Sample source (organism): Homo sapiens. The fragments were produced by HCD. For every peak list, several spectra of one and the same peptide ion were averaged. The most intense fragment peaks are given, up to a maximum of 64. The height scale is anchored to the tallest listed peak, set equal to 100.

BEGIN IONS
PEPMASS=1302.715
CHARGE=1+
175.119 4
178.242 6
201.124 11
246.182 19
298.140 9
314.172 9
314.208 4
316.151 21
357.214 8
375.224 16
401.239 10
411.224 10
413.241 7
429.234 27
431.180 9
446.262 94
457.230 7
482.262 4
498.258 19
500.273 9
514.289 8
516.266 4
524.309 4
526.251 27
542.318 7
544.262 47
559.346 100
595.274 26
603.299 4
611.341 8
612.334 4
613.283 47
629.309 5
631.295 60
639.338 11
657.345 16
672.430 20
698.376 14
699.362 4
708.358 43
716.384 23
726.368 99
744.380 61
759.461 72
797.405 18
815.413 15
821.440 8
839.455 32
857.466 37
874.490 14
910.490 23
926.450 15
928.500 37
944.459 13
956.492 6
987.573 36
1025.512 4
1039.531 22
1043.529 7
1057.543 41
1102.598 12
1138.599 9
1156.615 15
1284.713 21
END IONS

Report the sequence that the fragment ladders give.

For precursor m/z 1302.715 and charge 1+: neutral mass 1301.708 Da.

y ladder (C-terminus first), start = water + proton (19.018):
y2 246.182: +227.164 = a gap that could be K + V
y3 375.224: +129.042 = E
y4 446.262: +71.038 = A
y5 559.346: +113.084 = L/I
y6 672.430: +113.084 = L/I
y7 759.461: +87.031 = S
y8 874.490: +115.029 = D
y9 987.573: +113.083 = L/I
y10 1102.598: +115.025 = D
Delta mass, final y ion to intact peptide (MH+): 200.12 = a gap that could be L/I + S, or T + V

The b ions, taken from the N-terminus, build up from a proton (1.007):
b2 201.124: +200.117 = a gap that could be L/I + S, or T + V
b3 316.151: +115.027 = D
b4 429.234: +113.083 = L/I
b5 544.262: +115.028 = D
b6 631.295: +87.033 = S
b7 744.380: +113.085 = L/I
b8 857.466: +113.086 = L/I
b9 928.500: +71.034 = A
b10 1057.543: +129.043 = E
b11 1156.615: +99.072 = V
Step from the final b ion to the whole peptide (MH+ - H2O): 128.09 = K

That gives <200.117>DLDSLLAEVK; these steps do not settle the rest. I and L are not distinguished.

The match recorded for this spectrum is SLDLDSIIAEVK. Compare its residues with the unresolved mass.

SL accounts for the 200.117 gap (calc. 200.116).
Its calculated mass is 1301.708 Da, and the precursor gives 1301.708.

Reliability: 0.99
Ion assignments: [(246.182, "y2"), (375.224, "y3"), (446.262, "y4"), (559.346, "y5"), (672.430, "y6"), (759.461, "y7"), (874.490, "y8"), (987.573, "y9"), (1102.598, "y10"), (201.124, "b2"), (316.151, "b3"), (429.234, "b4"), (544.262, "b5"), (631.295, "b6"), (744.380, "b7"), (857.466, "b8"), (928.500, "b9"), (1057.543, "b10"), (1156.615, "b11"), (357.214, "y3-18"), (613.283, "b6-18"), (726.368, "b7-18"), (839.455, "b8-18"), (910.490, "b9-18"), (1039.531, "b10-18"), (1138.599, "b11-18"), (401.239, "a4"), (516.266, "a5"), (603.299, "a6"), (716.384, "a7"), (1284.713, "p-18"), (314.172, "int. IAE"), (314.208, "int. SII"), (413.241, "int. IAEV"), (431.180, "int. DLDS"), (457.230, "int. LDLD")]